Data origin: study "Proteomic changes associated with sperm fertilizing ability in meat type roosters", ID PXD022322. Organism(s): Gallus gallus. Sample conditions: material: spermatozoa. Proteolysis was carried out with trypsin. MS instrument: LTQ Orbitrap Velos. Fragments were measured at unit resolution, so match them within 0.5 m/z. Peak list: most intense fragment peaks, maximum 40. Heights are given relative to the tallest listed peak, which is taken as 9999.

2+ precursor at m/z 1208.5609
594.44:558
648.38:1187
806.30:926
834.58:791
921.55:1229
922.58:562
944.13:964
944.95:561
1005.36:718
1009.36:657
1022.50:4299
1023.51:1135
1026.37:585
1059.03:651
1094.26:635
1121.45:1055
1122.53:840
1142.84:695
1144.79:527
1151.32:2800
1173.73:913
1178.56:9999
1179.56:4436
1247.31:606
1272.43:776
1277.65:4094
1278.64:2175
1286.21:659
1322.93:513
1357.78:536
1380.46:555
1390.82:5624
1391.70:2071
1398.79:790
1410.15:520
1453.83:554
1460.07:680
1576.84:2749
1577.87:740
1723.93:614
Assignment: DNNADYFWLVGVTSWGKGC[Propionamide]GR, probability 0.70
Precursor neutral mass: 2415.107 Da
Fragment annotation: 648.38 [y6] | 834.58 [y7] | 921.55 [y8] | 922.58 [y8 13C] | 944.13 [y16++] | 1009.36 [b8-NH3] | 1022.50 [y9] | 1023.51 [y9 13C] | 1026.37 [b8] | 1094.26 [y19++] | 1121.45 [b9-H2O or y10] | 1151.32 [y20++] | 1178.56 [y11] | 1179.56 [y11 13C] | 1277.65 [y12] | 1278.64 [y12 13C] | 1390.82 [y13] | 1391.70 [y13 13C] | 1576.84 [y14] | 1577.87 [y14 13C] | 1723.93 [y15]